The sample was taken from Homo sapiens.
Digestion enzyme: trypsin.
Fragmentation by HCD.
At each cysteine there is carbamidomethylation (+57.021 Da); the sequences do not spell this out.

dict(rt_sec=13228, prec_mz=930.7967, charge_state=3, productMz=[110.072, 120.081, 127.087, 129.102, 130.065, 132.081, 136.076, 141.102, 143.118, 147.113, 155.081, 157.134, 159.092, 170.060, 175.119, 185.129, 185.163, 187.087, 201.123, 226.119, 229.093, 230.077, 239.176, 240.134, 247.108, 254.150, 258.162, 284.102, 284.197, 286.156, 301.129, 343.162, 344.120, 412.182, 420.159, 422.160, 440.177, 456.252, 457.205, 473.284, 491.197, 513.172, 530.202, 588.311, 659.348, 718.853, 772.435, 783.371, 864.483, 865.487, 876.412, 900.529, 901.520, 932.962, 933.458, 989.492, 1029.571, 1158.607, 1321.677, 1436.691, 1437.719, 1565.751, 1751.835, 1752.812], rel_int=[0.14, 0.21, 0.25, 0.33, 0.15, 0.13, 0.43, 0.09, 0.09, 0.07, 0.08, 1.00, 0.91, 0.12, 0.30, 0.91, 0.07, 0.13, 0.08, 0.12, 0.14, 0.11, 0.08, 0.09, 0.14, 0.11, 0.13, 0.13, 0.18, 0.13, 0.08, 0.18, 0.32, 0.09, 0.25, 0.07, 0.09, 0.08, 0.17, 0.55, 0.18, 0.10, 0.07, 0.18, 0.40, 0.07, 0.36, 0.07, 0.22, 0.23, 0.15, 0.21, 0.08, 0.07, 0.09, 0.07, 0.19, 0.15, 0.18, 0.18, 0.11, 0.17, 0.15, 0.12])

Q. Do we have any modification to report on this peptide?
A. Negative.

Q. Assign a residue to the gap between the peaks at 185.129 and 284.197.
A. Measured gap 99.068 versus residue mass 99.068: a match to valine (V).

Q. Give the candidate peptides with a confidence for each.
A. AIVWNNDLLWEDYEEKLADQAVR
Estimated confidence: confident

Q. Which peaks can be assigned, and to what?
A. Y immonium 136.076; a2 157.134; W immonium 159.092; y1 175.119; b2 185.129; NN internal 229.093; ND internal 230.077; VW-28 internal 258.162; b3 284.197; VW internal 286.156; WN internal 301.129; NDL internal 343.162; NND internal 344.120; y4-17 456.252; NNDL internal 457.205; y4 473.284; WNND internal 530.202; y5 588.311; y6 659.348; y12(2+) 718.853; y7 772.435; y13(2+) 783.371; y14(2+) 876.412; y8 900.529; y15(2+) 932.962; y15(2+)+i 933.458; y16(2+) 989.492; y9 1029.571; y10 1158.607; y11 1321.677; y12 1436.691; y13 1565.751; y14 1751.835

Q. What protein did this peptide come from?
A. Bridging integrator 2 (BIN2, Q9UBW5), residues 101 to 123.

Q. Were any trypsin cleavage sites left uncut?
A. Missed after K16; count 1.

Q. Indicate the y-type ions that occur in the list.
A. y1, y4, y5, y6, y7, y8, y9, y10, y11, y12, y13, y14, y15 and y16.

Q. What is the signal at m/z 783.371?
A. m/z 783.371 is due to y13(2+), that is, the last 13 residues (EDYEEKLADQAVR), charge 2+.